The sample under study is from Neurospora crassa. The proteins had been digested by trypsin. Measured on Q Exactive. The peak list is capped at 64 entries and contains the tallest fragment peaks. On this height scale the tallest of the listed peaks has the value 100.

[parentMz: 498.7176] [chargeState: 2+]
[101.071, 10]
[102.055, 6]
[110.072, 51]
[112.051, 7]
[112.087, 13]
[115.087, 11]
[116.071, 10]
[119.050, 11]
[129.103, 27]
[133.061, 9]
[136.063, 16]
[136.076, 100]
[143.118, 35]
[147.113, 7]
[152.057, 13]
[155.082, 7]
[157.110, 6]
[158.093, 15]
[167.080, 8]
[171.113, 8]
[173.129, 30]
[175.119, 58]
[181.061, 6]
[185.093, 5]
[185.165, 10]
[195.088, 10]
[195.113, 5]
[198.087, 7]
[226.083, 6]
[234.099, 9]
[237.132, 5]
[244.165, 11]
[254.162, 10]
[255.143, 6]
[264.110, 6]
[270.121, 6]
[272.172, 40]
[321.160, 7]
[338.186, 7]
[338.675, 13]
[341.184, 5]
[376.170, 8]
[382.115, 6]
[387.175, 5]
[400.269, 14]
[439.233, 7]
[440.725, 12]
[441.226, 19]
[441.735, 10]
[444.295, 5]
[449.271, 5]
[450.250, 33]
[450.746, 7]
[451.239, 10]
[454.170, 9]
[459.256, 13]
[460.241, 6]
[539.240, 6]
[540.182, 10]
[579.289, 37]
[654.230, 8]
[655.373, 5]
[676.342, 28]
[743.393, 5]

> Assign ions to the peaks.
a1+ 101.071 | imm R-NH3 112.087 | y1-H2O+ 157.110 | y1-NH3+ 158.093 | y1+ 175.119 | b2-H2O+ 226.083 | y2-H2O+ 254.162 | y2-NH3+ 255.143 | y2+ 272.172 | y3+ 400.269 | y5-H3PO4+ 655.373

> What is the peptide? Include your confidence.
QDS(ph)WKPR
Confidence: 98%
Alternative assignments: nothing close

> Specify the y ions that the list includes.
y1, y2 and y3.

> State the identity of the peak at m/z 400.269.
The ion y3+ gives the peak at m/z 400.269; it corresponds to the last 3 residues (KPR), charge 1+.

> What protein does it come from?
Calponin-homology (CH) domain-containing protein (NCU00277, Q7RZT7), residues 479 to 485.

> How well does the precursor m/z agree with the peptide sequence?
The m/z should be 498.7186 in theory, so the error is -2.0 ppm.